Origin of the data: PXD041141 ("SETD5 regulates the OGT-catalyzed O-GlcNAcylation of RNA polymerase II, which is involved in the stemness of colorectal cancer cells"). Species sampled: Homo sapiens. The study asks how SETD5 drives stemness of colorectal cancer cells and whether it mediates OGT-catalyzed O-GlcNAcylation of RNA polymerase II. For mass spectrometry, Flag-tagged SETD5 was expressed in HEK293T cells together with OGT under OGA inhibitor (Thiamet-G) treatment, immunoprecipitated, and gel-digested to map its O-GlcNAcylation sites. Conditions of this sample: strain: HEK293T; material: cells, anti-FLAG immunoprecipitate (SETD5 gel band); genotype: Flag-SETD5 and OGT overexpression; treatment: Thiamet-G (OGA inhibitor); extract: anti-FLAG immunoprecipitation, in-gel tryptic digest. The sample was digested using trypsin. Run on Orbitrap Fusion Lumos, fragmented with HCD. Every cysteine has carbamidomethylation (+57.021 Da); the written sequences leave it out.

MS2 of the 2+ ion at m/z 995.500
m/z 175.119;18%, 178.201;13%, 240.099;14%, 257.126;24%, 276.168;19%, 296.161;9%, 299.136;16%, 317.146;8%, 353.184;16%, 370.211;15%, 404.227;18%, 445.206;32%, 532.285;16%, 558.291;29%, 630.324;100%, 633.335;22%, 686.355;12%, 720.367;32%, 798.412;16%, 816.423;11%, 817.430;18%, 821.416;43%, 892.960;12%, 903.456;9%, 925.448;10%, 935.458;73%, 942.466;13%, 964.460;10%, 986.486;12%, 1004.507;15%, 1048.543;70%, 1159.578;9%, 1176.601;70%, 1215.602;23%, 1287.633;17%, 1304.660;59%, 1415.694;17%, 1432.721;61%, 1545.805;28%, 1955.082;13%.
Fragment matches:
m/z 175.119: y1
m/z 257.126: internal-QQ
m/z 276.168: y2
m/z 299.136: b3-H2O
m/z 317.146: b3
m/z 370.211: internal-QQL
m/z 404.227: y3
m/z 445.206: b4
m/z 532.285: y4
m/z 558.291: b5
m/z 633.335: y5
m/z 686.355: b6
m/z 720.367: y6
m/z 821.416: y7
m/z 892.960: y15-NH3 2+
m/z 925.448: b8-NH3
m/z 935.458: y8
m/z 942.466: b8
m/z 1048.543: y9
m/z 1159.578: y10-NH3
m/z 1176.601: y10
m/z 1287.633: y11-NH3
m/z 1304.660: y11
m/z 1415.694: y12-NH3
m/z 1432.721: y12
m/z 1545.805: y13
Assignment: STQQLQQQLNTSTQQTR
Est. probability: 0.99
Molecular formula: C79H136N28O32; Share of listed intensity explained: 73%; Backbone bonds with an ion: 14 of 16; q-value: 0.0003; Protein match: Ankyrin repeat domain-containing protein 11 (ANKRD11, Q6UB99); Protein positions: 2392-2408; Protein's organism: Homo sapiens; Measured neutral mass: 1988.985 Da